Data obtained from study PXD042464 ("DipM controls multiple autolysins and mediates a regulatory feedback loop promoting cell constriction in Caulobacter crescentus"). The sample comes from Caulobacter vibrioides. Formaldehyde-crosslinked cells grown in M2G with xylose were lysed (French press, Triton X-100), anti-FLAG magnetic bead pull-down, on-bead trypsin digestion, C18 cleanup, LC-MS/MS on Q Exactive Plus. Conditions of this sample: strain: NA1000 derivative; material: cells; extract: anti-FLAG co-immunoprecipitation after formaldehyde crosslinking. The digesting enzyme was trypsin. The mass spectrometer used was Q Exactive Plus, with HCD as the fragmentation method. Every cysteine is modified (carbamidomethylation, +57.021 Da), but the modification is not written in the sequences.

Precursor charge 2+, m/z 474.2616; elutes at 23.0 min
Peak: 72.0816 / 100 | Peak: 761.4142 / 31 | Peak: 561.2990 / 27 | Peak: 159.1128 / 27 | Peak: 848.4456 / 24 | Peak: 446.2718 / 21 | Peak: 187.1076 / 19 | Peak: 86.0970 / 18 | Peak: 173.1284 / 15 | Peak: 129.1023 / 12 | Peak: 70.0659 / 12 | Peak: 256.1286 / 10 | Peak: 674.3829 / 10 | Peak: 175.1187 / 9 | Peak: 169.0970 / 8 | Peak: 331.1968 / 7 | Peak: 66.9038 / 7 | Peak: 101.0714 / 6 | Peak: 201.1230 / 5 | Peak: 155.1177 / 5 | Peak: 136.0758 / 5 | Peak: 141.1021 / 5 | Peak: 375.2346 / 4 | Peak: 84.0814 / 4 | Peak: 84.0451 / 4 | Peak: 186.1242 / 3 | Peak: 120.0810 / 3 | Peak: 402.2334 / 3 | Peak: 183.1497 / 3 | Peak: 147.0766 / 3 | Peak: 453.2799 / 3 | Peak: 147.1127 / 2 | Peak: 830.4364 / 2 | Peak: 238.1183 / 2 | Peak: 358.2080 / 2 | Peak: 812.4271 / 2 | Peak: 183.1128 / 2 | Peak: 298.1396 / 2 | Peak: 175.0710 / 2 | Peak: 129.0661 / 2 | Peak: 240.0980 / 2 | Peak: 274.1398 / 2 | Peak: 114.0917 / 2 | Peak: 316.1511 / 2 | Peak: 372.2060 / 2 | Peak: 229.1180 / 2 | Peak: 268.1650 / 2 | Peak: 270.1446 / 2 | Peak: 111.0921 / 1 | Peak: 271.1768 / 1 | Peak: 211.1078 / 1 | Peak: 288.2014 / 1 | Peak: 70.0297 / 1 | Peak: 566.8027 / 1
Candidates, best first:
1) VSSLDASLR (confident)
Modified residues: none; Elemental formula: C39H70N12O15; Theoretical neutral mass: 946.5084 Da; Mass error: +0.3 ppm; Explained intensity: 78%; Bond coverage: 8 of 8; Organism: Caulobacter vibrioides; Residues whose order the peaks leave open: none
Peaks accounted for:
m/z 72.0816: immonium V
m/z 761.4142: y7
m/z 561.2990: y5
m/z 159.1128: a2
m/z 848.4456: y8
m/z 446.2718: y4
m/z 187.1076: b2
m/z 86.0970: immonium L/I
m/z 173.1284: internal SL-CO
m/z 256.1286: b3-H2O
m/z 674.3829: y6
m/z 175.1187: y1
m/z 169.0970: b2-H2O
m/z 201.1230: internal SL
m/z 375.2346: y3
m/z 147.0766: internal SS-CO
m/z 830.4364: y8-H2O
m/z 358.2080: y3-NH3
m/z 183.1128: internal SL-H2O
m/z 298.1396: internal SLD-H2O
m/z 175.0710: internal SS
m/z 274.1398: b3
m/z 316.1511: internal SLD
m/z 372.2060: y7-H2O(2+)
m/z 229.1180: internal LD
m/z 271.1768: y2-NH3
m/z 288.2014: y2